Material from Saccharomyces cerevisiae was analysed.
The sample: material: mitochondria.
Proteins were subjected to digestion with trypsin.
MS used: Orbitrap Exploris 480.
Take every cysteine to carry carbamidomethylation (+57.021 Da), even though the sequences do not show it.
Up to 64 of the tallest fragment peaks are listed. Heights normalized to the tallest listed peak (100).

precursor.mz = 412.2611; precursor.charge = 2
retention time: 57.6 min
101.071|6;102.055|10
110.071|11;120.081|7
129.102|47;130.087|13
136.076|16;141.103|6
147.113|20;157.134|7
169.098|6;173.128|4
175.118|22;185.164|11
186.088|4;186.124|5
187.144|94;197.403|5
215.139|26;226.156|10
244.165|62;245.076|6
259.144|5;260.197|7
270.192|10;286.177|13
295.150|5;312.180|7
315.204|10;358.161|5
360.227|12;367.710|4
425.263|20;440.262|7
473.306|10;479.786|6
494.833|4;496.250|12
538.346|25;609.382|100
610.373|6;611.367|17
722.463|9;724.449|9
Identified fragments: 110.071 Imm-H | 175.118 y1 | 187.144 a2 | 215.139 b2 | 286.177 b3 | 295.150 y2-NH3 | 312.180 y2 | 425.263 y3 | 538.346 y4 | 609.382 y5 | 722.463 y6
Match: TLAIIHR
Reliability: confident
Alternatives: none
Mods: none | Theoretical neutral mass: 822.5076 Da | Precursor error: +0.1 ppm | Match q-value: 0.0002 | Neutral mass: 822.508 Da | Residues whose order the peaks leave open: none